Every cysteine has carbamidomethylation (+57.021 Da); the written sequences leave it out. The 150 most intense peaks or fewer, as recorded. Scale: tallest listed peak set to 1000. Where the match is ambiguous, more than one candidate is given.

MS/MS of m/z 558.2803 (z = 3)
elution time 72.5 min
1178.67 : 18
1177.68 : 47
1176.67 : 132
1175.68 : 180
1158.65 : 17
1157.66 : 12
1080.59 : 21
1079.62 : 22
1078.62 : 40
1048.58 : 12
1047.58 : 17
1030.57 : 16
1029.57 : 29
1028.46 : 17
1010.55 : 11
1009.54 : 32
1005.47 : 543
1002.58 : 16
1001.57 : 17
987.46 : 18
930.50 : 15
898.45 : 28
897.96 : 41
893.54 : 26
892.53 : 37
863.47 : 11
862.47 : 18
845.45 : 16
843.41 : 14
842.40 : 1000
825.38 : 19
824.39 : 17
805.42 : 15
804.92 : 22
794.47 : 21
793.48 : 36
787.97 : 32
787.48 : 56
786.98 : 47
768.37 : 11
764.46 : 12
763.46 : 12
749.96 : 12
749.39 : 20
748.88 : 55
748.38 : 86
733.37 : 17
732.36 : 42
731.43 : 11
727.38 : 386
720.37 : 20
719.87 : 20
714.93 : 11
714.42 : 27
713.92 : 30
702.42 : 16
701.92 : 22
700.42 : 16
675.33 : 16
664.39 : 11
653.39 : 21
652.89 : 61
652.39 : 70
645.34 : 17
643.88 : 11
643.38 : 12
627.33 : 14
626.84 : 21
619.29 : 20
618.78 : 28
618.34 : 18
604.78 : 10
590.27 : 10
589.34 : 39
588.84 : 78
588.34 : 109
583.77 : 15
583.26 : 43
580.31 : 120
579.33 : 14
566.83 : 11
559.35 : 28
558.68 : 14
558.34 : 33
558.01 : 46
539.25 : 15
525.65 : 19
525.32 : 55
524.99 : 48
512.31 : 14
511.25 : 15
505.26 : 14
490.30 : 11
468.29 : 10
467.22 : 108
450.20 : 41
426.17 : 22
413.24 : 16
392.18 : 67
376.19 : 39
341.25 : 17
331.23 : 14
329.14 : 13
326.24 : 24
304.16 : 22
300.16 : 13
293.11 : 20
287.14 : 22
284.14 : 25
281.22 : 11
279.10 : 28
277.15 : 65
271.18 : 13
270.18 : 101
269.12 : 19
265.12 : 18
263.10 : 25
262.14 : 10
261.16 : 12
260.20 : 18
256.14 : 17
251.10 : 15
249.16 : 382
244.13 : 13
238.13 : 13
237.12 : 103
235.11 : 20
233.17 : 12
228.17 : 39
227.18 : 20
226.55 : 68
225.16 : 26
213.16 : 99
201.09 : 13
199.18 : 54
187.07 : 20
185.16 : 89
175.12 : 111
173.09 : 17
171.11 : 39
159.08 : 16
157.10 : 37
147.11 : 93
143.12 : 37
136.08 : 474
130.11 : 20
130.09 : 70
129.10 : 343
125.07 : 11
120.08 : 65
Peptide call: TYAEQAFMILDKDK
Conf.: probable, 90%
Modifications: none; Monoisotopic mass: 1671.8178 Da; Precursor error: +0.8 ppm; Backbone bonds with an ion: 9 of 13; Protein: Tyrosine--tRNA ligase (tyrS, H9UEM8); Taxon: Fervidobacterium pennivorans; Order not fixed by the main ion series: T1-Y2, A3-Q5, D11-K12
Assignments: 147.11 y1+ | 262.14 y2+ | 505.26 y4+ | 618.34 y5+ | 731.43 y6+ | 862.47 y7+ | 1009.54 y8+ | 1080.59 y9+ | 265.12 b2+ | 129.10 y1-H2O+ | 130.09 y1-NH3+ | 244.13 y2-H2O+ | 845.45 y7-NH3+ | 237.12 a2+ | 120.08 immonium F | 136.08 immonium Y | 130.11 y1-H2O+ iso1 | 238.13 a2+ iso1 | 863.47 y7+ iso1 | 1010.55 y8+ iso1
Likely co-fragmented peptide: VGLVKPWVFRPFVK, charge 3, m/z 558.01; its peaks: 157.10 b2+ | 270.18 b3+ | 490.30 y4+ | 1078.62 y8+ | 1175.68 y9+

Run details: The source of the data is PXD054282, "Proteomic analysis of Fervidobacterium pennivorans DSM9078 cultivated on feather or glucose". The material is from Fervidobacterium pennivorans DSM 9078. Recorded for this sample: strain: DSM 9078; genome: CP003260. The proteins underwent trypsin digestion. Measured on Orbitrap Exploris 480.